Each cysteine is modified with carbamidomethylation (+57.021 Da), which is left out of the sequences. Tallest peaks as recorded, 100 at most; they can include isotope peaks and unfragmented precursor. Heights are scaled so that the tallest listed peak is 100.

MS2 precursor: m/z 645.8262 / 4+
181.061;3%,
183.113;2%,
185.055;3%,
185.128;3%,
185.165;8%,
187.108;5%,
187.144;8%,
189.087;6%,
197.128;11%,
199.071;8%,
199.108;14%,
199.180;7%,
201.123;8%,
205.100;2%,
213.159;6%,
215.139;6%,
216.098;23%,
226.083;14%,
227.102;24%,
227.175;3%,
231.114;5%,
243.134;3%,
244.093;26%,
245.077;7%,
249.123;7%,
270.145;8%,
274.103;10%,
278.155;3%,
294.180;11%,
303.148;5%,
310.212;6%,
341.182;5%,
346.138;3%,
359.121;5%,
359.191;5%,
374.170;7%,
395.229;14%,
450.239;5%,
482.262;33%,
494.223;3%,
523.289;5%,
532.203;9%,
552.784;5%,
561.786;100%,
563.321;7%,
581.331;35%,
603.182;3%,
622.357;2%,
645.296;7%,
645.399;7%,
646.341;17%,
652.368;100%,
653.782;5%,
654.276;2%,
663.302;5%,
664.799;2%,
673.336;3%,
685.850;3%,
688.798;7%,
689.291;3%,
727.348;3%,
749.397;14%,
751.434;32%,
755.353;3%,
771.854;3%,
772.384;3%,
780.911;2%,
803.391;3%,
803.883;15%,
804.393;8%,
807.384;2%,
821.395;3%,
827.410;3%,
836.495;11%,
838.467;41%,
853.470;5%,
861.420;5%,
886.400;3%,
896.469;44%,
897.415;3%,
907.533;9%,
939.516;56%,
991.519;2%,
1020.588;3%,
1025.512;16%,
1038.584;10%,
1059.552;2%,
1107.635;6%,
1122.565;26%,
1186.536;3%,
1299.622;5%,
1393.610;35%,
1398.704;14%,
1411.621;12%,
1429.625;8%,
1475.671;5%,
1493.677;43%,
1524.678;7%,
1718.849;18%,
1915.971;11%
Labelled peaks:
216.098 a2
226.083 b2-H2O
244.093 b2
294.180 y2
359.121 b3
359.191 internal TSVA
395.229 y3
482.262 y4
563.321 y5-H2O
581.331 y5
652.368 y6
664.799 b11²⁺
751.434 y7
771.854 b13²⁺
821.395 b14²⁺
838.467 y8
939.516 y9
1038.584 y10
1411.621 b12-H2O
1429.625 b12
Peptide candidates:
1. NEDEDSPHKLYTLVTSVAVSTFK, 0.99
Molecular formula: C114H178N28O40
Calculated mass: 2579.2755 Da
Precursor error: +0.1 ppm
Protein's organism: Nematostella vectensis
Measured neutral mass: 2579.276 Da
Order not fixed by the main ion series: N1-E2, E4-Y11, F22-K23

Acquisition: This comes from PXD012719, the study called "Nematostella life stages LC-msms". Biological source: Nematostella vectensis. Enzyme: trypsin. Which instrument? Q Exactive. The software merged each recognised isotope cluster into one peak at charge 1.